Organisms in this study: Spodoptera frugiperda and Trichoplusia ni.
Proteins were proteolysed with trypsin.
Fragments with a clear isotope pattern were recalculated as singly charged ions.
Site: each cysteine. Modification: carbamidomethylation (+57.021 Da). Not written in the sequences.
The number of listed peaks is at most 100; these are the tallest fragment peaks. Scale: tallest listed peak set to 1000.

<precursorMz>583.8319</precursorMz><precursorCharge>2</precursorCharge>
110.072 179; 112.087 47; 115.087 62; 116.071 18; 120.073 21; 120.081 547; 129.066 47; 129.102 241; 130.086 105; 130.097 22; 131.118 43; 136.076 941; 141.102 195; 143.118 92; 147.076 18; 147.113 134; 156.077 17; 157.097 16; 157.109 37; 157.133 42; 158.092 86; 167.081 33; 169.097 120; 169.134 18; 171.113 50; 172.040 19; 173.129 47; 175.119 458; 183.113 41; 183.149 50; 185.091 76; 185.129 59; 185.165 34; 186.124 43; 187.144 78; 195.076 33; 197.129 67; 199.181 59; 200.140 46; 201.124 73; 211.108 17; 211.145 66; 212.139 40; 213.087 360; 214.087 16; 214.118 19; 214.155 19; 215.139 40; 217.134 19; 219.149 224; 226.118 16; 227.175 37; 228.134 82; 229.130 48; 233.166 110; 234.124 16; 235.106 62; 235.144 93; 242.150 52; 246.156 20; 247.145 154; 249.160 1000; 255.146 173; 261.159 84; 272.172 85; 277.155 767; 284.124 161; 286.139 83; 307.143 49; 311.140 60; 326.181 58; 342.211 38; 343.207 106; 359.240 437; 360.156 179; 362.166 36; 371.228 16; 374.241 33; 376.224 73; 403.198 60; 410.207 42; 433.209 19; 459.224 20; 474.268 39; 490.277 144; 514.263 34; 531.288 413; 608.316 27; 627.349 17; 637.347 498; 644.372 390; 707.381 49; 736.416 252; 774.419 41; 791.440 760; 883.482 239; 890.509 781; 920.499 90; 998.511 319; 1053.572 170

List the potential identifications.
{"IYVFLGDLAR": 0.99}

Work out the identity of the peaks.
y_1 175.119, y_2 246.156, y_3 359.240, y_4 474.268, y_5 531.288, y_6 644.372, y_7 791.440, y_8 890.509, y_9 1053.572, b_2 277.155, b_3 376.224, y_1-H2O 157.109, y_1-NH3 158.092, y_2-NH3 229.130, y_3-NH3 342.211, y_5-NH3 514.263, y_6-NH3 627.349, y_7-NH3 774.419, a_2 249.160, int. LG-CO 143.118, int. LA-CO 157.133, int. LG 171.113, int. LA 185.129, int. VF-CO 219.149, int. FL-CO 233.166, int. VF 247.145, int. FL 261.159, int. LGD 286.139, int. YVF 410.207, int. FLGD 433.209, immonium R-NH3 112.087, immonium F 120.081, immonium Y 136.076